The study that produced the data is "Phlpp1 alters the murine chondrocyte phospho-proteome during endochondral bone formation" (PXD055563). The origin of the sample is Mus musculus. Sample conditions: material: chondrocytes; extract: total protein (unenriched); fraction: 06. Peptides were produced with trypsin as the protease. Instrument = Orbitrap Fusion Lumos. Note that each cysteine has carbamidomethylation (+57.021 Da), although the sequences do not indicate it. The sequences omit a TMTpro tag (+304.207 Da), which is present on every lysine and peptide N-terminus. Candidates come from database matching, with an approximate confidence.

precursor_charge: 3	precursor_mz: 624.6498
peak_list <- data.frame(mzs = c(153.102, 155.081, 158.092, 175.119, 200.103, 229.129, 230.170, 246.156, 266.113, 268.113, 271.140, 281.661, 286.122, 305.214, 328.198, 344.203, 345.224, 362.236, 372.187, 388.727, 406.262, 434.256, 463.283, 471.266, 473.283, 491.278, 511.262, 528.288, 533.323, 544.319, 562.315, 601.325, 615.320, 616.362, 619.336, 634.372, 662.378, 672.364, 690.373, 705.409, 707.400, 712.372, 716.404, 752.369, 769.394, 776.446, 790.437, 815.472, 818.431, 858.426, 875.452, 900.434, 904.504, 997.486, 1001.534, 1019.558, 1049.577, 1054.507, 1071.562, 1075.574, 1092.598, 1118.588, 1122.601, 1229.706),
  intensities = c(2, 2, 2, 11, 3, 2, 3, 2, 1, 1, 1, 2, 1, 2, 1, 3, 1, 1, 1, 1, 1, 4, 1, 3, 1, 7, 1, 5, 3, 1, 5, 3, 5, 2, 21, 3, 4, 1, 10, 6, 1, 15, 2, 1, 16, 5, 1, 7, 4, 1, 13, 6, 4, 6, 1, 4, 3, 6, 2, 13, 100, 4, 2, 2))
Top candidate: GEAGAQGPMGPSGPAGAR, secure
Chemical formula: C71[13C]7H127N23[15N]2O26S
Theoretical neutral mass: 1870.9280 Da
Precursor error: -0.2 ppm
Matched intensity: 46%
Backbone bonds with an ion: 15 of 17
Taxon: Mus musculus
Measured neutral mass: 1870.928 Da
Residues whose order the peaks leave open: P14-G16
What each peak is: 619.34: b(4), 769.39: y(9), 712.37: y(8), 875.45: b(7), 175.12: y(1), 690.37: b(5), 491.28: b(2), 997.49: y(11), 900.43: y(10), 1054.51: y(12), 562.32: b(3), 528.29: y(6), 615.32: y(7), 818.43: b(6), 662.38: a(5), 471.27: y(5), 601.33: b(4)-H2O, 200.10: int AQ, 155.08: int GP, 158.09: y(1)-NH3, 229.13: y(2)-NH3, 246.16: y(2), 305.21: cleaved tag, 858.43: b(7)-NH3, 463.28: a(2), 752.37: y(9)-NH3, 362.24: b(1), 790.44: a(6), 286.12: int GPM, 672.36: b(5)-H2O, 511.26: y(6)-NH3
Probably co-isolated: EVTAAQVAR [z=2] - 345.22: y(3), 473.28: y(4), 533.32: b(2), 544.32: y(5), 634.37: b(3), 705.41: b(4), 716.40: y(7), 776.45: b(5), 815.47: y(8), 904.50: b(6)